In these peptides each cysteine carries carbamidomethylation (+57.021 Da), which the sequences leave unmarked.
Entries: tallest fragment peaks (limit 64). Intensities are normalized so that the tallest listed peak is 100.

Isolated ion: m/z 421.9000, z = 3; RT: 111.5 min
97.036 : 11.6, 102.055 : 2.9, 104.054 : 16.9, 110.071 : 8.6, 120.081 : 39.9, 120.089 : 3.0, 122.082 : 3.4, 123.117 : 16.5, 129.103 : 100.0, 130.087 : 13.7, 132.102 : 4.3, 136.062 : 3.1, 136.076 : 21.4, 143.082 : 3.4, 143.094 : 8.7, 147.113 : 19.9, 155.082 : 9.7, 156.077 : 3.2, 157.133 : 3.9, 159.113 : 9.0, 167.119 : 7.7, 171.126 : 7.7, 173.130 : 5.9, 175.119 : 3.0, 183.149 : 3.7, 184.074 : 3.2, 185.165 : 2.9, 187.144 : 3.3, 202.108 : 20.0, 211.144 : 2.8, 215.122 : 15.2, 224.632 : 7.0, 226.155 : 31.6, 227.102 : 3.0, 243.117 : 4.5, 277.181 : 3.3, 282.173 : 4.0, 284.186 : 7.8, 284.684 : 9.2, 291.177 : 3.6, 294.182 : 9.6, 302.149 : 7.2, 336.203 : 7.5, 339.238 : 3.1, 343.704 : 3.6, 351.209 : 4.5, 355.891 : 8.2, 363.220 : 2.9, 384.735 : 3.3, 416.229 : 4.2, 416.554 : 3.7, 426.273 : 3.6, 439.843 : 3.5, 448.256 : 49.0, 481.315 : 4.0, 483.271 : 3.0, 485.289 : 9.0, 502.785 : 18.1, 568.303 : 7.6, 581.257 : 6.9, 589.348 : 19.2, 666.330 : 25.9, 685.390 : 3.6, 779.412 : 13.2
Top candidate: KMPKISMPGFK
Conf.: 90%
Other possibilities: none in contention
Molecular formula: C58H98N14O13S2 | Calculated mass: 1262.6879 Da | Precursor neutral mass: 1262.678 Da
Fragment matches: 104.054 [imm(M)], 120.081 [imm(F)], 129.103 [y(1)-H2O], 130.087 [y(1)-NH3], 147.113 [y(1)], 224.632 [y(4)^2+], 243.117 [b(2)-NH3], 291.177 [b(5)-NH3^2+], 294.182 [y(2)], 302.149 [internal-PGF], 339.238 [internal-PKI], 416.229 [precursor-NH3^3+], 426.273 [internal-PKIS], 448.256 [y(4)], 485.289 [b(4)], 502.785 [y(9)^2+], 568.303 [y(10)^2+], 666.330 [y(6)], 779.412 [y(7)]

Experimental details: The origin of the sample is Homo sapiens. The sample: material: glioblastoma cell line cells. Fragmentation type: HCD.